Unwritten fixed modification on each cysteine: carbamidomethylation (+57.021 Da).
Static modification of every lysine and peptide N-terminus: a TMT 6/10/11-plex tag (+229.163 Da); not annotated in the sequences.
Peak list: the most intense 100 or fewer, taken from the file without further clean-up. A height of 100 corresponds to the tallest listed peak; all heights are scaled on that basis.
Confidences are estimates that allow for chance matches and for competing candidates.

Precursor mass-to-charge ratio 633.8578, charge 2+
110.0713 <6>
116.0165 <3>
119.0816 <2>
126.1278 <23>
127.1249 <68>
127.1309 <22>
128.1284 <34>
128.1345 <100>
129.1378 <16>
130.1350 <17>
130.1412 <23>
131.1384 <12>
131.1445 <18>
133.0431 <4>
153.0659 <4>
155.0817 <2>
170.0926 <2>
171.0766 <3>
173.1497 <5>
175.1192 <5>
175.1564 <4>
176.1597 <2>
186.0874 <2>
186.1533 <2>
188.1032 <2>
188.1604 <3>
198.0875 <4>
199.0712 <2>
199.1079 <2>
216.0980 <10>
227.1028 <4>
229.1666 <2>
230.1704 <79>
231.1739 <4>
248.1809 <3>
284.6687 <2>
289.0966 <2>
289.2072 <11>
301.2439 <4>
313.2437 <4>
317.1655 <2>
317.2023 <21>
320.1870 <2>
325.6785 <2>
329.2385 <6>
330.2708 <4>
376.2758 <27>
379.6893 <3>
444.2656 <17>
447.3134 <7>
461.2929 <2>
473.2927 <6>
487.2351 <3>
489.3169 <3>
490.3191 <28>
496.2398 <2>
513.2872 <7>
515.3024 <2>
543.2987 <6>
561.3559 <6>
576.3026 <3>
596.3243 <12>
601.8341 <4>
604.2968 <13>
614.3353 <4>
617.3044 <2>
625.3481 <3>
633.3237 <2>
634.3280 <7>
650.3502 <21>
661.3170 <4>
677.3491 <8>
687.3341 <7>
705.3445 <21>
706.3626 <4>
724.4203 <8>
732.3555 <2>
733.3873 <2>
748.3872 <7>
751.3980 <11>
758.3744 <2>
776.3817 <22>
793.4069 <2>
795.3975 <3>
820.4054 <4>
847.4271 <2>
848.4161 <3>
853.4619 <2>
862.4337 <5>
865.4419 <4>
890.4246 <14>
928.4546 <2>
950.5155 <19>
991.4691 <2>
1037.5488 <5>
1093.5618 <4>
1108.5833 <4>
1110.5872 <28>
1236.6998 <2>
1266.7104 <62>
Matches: {"SPEYNAK": "very high, 99%"}
Calculated monoisotopic mass: 1265.7021 Da
Mass error: -0.9 ppm
Share of listed intensity explained: 59%
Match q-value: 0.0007
From protein: Lysosomal alpha-mannosidase (MAN2B1, O00754)
Position in protein: 284-290
Protein's organism: Homo sapiens
Measured neutral mass: 1265.701 Da
Fragment matches: y1 (376.2758) | y2 (447.3134) | y3 (561.3559) | y4 (724.4203) | y5 (853.4619) | y6 (950.5155) | b1 (317.2023) | b3 (543.2987) | b4 (706.3626) | b5 (820.4054) | a1 (289.2072) | a3 (515.3024) | precursor-NH3²⁺ (625.3481) | precursor (1266.7104) | tag ion (230.1704) | tag reporter (126.1278) | tag reporter (127.1249) | tag reporter (127.1309) | tag reporter (128.1284) | tag reporter (128.1345) | tag reporter (129.1378) | tag reporter (130.1350) | tag reporter (130.1412) | tag reporter (131.1384) | tag reporter (131.1445) | tag ion M+1 (231.1739)

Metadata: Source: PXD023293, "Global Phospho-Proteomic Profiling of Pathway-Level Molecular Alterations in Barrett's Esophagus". The sample material stems from Homo sapiens. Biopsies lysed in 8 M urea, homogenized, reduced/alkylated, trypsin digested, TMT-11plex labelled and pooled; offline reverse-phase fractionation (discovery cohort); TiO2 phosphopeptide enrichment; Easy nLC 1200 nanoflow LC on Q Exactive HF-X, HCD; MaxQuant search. Conditions of this sample: material: esophageal biopsy; multiplexed: Barrett's esophagus, paired adjacent normal and non-Barrett's control biopsies. Digestion was done with trypsin. The experiment used Q Exactive HF-X as its mass spectrometer. Fragment peaks have been charge-reduced to 1+ wherever their charge could be determined.